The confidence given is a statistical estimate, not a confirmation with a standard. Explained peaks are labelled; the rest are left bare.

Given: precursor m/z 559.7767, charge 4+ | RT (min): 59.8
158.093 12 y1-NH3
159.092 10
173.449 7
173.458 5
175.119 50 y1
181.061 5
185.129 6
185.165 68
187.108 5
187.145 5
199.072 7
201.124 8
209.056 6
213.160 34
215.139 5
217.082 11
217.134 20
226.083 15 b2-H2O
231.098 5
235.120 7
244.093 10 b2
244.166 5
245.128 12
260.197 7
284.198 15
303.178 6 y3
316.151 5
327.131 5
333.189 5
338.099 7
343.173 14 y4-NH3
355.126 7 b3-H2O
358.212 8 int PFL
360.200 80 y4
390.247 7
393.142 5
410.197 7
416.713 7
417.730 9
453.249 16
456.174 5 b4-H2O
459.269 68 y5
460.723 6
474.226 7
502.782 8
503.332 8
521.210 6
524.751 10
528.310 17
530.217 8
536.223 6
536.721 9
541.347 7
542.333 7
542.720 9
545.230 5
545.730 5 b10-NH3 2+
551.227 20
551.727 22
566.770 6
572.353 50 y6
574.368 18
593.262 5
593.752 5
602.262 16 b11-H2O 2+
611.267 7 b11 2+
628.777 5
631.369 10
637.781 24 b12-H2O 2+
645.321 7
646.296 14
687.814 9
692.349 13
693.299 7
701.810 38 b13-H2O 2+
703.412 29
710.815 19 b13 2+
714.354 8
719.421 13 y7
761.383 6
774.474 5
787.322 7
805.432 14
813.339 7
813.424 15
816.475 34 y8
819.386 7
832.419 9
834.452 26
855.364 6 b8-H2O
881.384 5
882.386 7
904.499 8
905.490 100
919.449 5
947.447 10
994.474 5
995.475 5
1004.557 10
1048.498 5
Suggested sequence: ENETN[+0.9840]AGRPHNAQPFLVGGAR
Confidence: 0.20
Other contenders: ENETNAGRPHN[+0.9840]AQPFLVGGAR, 0.15
The doubt is over which residue is modified.
Precursor neutral mass: 2235.078 Da

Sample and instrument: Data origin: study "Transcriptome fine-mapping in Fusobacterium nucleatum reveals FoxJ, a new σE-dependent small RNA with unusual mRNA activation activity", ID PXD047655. Source organism: Fusobacterium nucleatum subsp. nucleatum ATCC 23726. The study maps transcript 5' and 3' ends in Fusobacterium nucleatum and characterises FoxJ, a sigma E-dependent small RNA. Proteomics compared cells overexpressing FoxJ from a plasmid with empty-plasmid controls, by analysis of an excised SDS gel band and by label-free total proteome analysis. Conditions of this sample: strain: ATCC 23726; material: cells; genome: NZ_CP028109.1. The protease used was trypsin. MS/MS on Orbitrap Fusion, fragmentation by HCD.